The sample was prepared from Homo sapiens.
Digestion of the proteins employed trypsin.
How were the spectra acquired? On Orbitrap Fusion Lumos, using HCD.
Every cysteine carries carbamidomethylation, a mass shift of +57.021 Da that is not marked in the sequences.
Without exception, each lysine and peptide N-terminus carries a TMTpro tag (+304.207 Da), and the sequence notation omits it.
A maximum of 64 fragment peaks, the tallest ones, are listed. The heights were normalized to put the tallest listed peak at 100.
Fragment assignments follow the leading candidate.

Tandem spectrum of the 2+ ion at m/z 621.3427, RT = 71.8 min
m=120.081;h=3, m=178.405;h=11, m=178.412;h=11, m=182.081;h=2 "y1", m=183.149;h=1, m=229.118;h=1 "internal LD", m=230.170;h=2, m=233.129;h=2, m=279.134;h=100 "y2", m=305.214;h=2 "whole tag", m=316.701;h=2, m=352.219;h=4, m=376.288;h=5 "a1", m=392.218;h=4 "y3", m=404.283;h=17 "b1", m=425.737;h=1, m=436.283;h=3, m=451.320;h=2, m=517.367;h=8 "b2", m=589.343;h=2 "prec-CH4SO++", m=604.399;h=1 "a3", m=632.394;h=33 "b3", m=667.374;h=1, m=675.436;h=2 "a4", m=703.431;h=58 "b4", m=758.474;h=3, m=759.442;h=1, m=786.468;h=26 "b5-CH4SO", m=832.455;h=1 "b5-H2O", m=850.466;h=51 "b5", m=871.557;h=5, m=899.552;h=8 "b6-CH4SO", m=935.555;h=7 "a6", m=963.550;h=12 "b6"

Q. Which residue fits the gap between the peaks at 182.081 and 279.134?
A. Gap 97.053: proline (P), residue mass 97.053.

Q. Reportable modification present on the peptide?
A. Yes (oxidation on M5).

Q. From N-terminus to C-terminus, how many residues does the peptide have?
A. Residues: 8.

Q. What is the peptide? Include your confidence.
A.
1) VLDAM(ox)LPY 99%

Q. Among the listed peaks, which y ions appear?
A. y1, y2 and y3.

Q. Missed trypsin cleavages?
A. No, none.

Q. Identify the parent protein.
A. Cysteine desulfurase (NFS1, Q9Y697), residues 73 to 80.